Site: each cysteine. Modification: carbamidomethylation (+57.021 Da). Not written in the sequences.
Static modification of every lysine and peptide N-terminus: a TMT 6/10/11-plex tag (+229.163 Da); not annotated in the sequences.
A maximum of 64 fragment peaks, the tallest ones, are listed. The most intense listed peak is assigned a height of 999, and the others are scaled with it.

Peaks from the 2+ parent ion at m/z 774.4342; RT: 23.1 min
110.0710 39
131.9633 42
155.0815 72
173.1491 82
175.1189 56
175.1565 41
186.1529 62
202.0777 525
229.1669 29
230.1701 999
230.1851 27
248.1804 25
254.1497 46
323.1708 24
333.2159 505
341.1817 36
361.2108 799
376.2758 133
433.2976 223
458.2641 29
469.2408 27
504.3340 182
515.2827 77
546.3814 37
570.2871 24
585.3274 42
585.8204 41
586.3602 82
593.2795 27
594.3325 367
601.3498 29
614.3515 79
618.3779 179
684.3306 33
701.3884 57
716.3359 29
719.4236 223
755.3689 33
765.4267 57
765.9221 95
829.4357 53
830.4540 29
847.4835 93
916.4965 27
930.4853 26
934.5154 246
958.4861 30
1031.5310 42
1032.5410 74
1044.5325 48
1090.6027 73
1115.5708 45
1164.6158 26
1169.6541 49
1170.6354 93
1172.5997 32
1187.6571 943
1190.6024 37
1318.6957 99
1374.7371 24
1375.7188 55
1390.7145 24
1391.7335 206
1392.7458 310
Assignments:
ion	m/z
y1 +K	376.2758
y2 +G	433.2976
y3 +A	504.3340
y4 +N	618.3779
y5 +T	719.4236
y6 +Q	847.4835
y7 +S	934.5154
y9 +GV	1090.6027
y10 +P	1187.6571
y10^2	594.3325
b1 +M	361.2108
b2 +P	458.2641
b3 +G	515.2827
b4 +V	614.3515
b5 +S	701.3884
b6 +Q	829.4357
b7 +T	930.4853
b8 +N	1044.5325
b9 +A	1115.5708
b10 +G	1172.5997
y4-NH3	601.3498
y6-NH3	830.4540
y7-H2O	916.4965
y10-H2O	1169.6541
y10-NH3	1170.6354
y10-H2O^2	585.3274
y10-NH3^2	585.8204
a1	333.2159
a4	586.3602
prec-H2O^2	765.4267
prec-NH3^2	765.9221
PG internal	155.0815
PGV internal	254.1497
PGVS internal	341.1817
PGVSQ internal	469.2408
PGVSQT internal	570.2871
intact tag	230.1701
Candidate sequences:
#1 MPGVSQTNAGK, 0.99
Modified residues: only the fixed ones | Molecular formula: C60[13C]8H116N16[15N]2O20S | Calculated monoisotopic mass: 1546.8543 Da | Cleavages seen: 10 of 10 | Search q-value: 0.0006 | Precursor neutral mass: 1546.854 Da

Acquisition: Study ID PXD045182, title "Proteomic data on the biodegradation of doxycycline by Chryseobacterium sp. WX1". The sample analysed here came from Chryseobacterium sp. P567. Recorded for this sample: strain: WX1; material: cells; time: 24 h; medium: doxycycline degradation medium. For digestion, trypsin was used. Mass spectrometer: Orbitrap Exploris 480. Fragmentation method: HCD.